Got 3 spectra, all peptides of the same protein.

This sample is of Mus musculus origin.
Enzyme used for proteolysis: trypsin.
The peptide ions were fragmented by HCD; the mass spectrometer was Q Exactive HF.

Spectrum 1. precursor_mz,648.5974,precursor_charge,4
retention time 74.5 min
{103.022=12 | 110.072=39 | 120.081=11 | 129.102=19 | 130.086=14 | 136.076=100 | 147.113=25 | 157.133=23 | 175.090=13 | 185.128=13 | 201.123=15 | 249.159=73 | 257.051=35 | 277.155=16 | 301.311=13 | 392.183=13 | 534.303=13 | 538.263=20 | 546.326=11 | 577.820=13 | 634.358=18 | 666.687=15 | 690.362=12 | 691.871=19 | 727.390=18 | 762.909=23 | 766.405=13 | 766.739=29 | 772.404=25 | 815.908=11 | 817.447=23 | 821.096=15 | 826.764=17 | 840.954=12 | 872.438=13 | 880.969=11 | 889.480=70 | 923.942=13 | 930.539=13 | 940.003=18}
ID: LYDIAHTPGVAADLSHIETRANVK, firm
Matched peaks:
- Imm-H, 110.07
- y1-H2O, 129.10
- y1-NH3, 130.09
- Imm-Y, 136.08
- y1, 147.11
- internal-IA-CO, 157.13
- internal-IA, 185.13
- internal-LS, 201.12
- a2, 249.16
- b2, 277.16
- b3, 392.18
- y9^2, 534.30
- y10^2, 577.82
- y11^2, 634.36
- y12^2, 691.87
- y13^2, 727.39
- y14^2, 762.91
- y22^3, 772.40
- y7, 817.45
- y23^3, 826.76
- y16^2, 840.95
- y17-NH3^2, 880.97
- y17^2, 889.48
- y8, 930.54
- y18^2, 940.00

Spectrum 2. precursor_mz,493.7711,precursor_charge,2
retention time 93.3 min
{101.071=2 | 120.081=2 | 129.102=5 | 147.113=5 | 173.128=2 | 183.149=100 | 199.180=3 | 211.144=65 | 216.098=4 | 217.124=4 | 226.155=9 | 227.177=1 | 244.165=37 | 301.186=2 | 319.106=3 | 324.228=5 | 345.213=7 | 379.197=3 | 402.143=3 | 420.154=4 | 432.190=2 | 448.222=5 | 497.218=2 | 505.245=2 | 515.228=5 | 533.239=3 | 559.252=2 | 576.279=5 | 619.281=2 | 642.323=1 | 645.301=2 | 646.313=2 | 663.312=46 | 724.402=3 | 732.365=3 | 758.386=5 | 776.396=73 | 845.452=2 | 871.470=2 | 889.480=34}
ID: PLISQCTPK, firm
Matched peaks:
- Imm-Q, 101.07
- y1-H2O, 129.10
- y1, 147.11
- a2, 183.15
- internal-LI-CO, 199.18
- b2, 211.14
- internal-SQ, 216.10
- y2-H2O, 226.16
- internal-LI, 227.18
- y2, 244.17
- internal-SQC, 319.11
- b3, 324.23
- y3, 345.21
- internal-SQCT, 420.15
- internal-ISQC, 432.19
- y4, 448.22
- y5-NH3, 559.25
- y5, 576.28
- b6, 642.32
- y6-H2O, 645.30
- y6, 663.31
- y7-H2O, 758.39
- y7, 776.40
- y8-H2O, 871.47
- y8, 889.48

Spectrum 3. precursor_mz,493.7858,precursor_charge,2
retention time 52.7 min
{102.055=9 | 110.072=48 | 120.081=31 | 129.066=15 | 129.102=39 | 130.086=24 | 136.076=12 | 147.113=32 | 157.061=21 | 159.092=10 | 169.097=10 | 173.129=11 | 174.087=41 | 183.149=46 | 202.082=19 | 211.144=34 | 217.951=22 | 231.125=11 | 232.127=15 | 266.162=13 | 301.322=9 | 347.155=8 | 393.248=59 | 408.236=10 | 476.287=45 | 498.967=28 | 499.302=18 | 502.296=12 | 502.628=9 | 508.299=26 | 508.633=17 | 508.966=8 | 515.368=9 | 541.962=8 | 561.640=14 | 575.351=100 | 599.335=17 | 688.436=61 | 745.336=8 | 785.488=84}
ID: NSPLVSRLT, firm
Matched peaks:
- y1-H2O, 102.06
- a2, 174.09
- internal-PL-CO, 183.15
- b2, 202.08
- internal-PL, 211.14
- y7^2, 393.25
- y4, 476.29
- y5, 575.35
- y6, 688.44
- y7, 785.49

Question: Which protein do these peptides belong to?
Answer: Malate dehydrogenase, mitochondrial (Mdh2, P08249).

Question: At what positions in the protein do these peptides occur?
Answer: NSPLVSRLT (46-54), LYDIAHTPGVAADLSHIETRANVK (55-78), PLISQCTPK (207-215).

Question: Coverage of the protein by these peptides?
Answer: 12%, that is 42 of 338 residues.